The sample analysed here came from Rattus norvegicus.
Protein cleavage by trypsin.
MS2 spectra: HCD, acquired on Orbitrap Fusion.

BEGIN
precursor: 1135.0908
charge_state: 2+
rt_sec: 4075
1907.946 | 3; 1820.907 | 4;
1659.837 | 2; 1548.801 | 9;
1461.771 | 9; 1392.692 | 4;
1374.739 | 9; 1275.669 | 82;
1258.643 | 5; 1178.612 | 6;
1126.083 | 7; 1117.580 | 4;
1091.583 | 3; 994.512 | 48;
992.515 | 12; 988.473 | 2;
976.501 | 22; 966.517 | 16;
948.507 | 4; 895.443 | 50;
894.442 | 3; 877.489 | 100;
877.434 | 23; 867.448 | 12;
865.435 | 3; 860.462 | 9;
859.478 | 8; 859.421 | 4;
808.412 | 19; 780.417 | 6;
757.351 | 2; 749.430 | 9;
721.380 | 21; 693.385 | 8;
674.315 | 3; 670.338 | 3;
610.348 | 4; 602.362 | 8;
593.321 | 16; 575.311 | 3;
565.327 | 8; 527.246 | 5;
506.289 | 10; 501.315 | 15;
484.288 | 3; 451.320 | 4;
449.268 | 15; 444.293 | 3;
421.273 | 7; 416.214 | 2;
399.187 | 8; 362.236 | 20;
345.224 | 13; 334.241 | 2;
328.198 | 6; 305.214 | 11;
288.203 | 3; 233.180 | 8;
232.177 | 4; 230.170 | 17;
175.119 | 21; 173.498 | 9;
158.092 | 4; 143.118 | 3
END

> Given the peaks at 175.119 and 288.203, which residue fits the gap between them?
The step is 113.084; leucine or isoleucine (L/I) has residue mass 113.084 and matches it.

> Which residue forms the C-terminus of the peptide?
Arginine (R)

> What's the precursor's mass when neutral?
The expression (m/z − 1.00728) × 2 evaluates to 2268.167 Da.

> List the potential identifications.
1. (tmtpro)-GSGSQSSVPSVDQFTGVGIR (99%)

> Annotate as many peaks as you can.
158.092 -> y1-NH3, 175.119 -> y1, 288.203 -> y2, 305.214 -> intact tag, 328.198 -> y3-NH3, 334.241 -> a1, 345.224 -> y3, 362.236 -> b1, 399.187 -> internal PSVD, 421.273 -> a2, 444.293 -> y4, 449.268 -> b2, 484.288 -> y5-NH3, 501.315 -> y5, 506.289 -> b3, 527.246 -> internal PSVDQ, 565.327 -> a4, 575.311 -> b4-H2O, 593.321 -> b4, 602.362 -> y6, 674.315 -> internal PSVDQF, 693.385 -> a5, 721.380 -> b5, 749.430 -> y7, 780.417 -> a6, 808.412 -> b6, 859.478 -> y8-H2O, 860.462 -> y8-NH3, 867.448 -> a7, 877.434 -> b7-H2O, 877.489 -> y8, 895.443 -> b7, 966.517 -> a8, 976.501 -> b8-H2O, 992.515 -> y9, 994.512 -> b8, 1126.083 -> prec-H2O++, 1258.643 -> y12-NH3, 1275.669 -> y12, 1374.739 -> y13, 1392.692 -> b12, 1461.771 -> y14, 1548.801 -> y15, 1659.837 -> y16-NH3, 1820.907 -> y18, 1907.946 -> y19

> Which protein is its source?
Structural maintenance of chromosomes protein 3 (Smc3, P97690), residues 1080 to 1099.

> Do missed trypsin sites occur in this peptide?
Zero.

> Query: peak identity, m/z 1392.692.
The peak at m/z 1392.692 is b12: the first 12 residues (GSGSQSSVPSVD), charge 1+.

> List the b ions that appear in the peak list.
b1, b2, b3, b4, b5, b6, b7, b8 and b12.